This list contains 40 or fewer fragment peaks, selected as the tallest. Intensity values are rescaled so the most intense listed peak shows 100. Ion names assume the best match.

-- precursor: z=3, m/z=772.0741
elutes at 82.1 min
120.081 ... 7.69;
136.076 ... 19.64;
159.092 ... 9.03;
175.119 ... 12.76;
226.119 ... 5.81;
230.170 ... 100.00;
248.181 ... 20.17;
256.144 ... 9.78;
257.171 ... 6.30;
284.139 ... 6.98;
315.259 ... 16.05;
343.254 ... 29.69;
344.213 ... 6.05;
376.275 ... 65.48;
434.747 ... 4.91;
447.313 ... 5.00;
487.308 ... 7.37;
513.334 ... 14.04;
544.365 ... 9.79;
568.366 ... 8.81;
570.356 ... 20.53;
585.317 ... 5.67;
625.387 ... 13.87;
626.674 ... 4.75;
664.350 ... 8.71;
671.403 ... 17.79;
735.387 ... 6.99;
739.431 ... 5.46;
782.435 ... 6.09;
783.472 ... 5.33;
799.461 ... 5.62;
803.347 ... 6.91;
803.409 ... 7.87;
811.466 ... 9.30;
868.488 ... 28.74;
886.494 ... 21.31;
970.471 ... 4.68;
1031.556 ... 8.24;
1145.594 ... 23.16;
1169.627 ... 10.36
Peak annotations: y1 +K[TMT6plex] 376.275; y2 +H 513.334; y2 2+ 257.171; y3 +G 570.356; y4 +T 671.403; y5 +Q 799.461; y6 +S 886.494; y8 +PW 1169.627; y8 2+ 585.317; b1 +[TMT6plex]-I 343.254; b3 +PQ 568.366; b4 +G 625.387; b5 +W 811.466; b6 +G 868.488; b7 +Y 1031.556; b8 +N 1145.594; y5-NH3 782.435; y6-H2O 2+ 434.747; a1 315.259; a5 783.472; internal PQ 226.119; internal PW-CO 256.144; internal PW 284.139; immonium Y 136.076; immonium W 159.092; cleaved tag 230.170
Candidate peptides: {"[TMT6plex]-IPQGWGYNPWSQTGHK[TMT6plex]": 0.99}
Modifications: a TMT 6/10/11-plex tag on the N-terminus and a TMT 6/10/11-plex tag on K16; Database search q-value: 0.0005; From protein: HL04814p (slf, Q8SZK9); Protein positions: 151-166; Species: Drosophila melanogaster; Residues whose order the peaks leave open: P2-Q3, P9-W10

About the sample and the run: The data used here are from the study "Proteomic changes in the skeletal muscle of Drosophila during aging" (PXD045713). The specimen is from Drosophila melanogaster. The sample: run type: fraction series; strain: w1118; material: thorax (skeletal muscle), male; mixed conditions: age 1 week and 8 weeks; fraction: 14. Peptides were produced with trypsin as the protease. Data were collected with HCD fragmentation on Orbitrap Fusion.